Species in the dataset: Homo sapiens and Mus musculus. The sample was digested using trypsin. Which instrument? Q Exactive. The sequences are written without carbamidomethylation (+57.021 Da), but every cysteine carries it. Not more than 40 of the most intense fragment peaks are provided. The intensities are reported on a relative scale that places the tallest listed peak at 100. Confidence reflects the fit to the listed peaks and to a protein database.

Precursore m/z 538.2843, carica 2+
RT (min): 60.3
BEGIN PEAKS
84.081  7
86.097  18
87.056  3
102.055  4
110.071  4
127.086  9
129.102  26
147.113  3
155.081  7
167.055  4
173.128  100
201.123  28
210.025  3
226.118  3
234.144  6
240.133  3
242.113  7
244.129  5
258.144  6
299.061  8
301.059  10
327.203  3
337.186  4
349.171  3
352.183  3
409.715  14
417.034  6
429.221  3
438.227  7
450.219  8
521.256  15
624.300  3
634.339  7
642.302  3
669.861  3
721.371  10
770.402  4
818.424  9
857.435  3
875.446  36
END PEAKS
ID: SLGPSLATDKS [99%]
Mods: none
Calculated monoisotopic mass: 1074.5557 Da
Error: -1.5 ppm
Backbone bonds with an ion: 8 of 10
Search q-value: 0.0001
Source protein: Thioredoxin-related transmembrane protein 1 (TMX1, Q9H3N1)
Residues: 270-280
Neutral mass: 1074.554 Da
Order not fixed by the main ion series: S1-L2, K10-S11
Assignments:
- 234.144: y2+
- 349.171: y3+
- 450.219: y4+
- 521.256: y5+
- 634.339: y6+
- 721.371: y7+
- 818.424: y8+
- 409.715: y8++
- 875.446: y9+
- 438.227: y9++
- 201.123: b2+
- 258.144: b3+
- 352.183: y7-H2O++
- 857.435: y9-H2O+
- 429.221: y9-H2O++
- 240.133: b3-H2O+
- 337.186: b4-H2O+
- 173.128: a2+
- 127.086: internal GP-CO
- 155.081: internal GP
- 242.113: internal GPS
- 244.129: internal DK
- 84.081: K-NH3 immonium
- 86.097: L/I immonium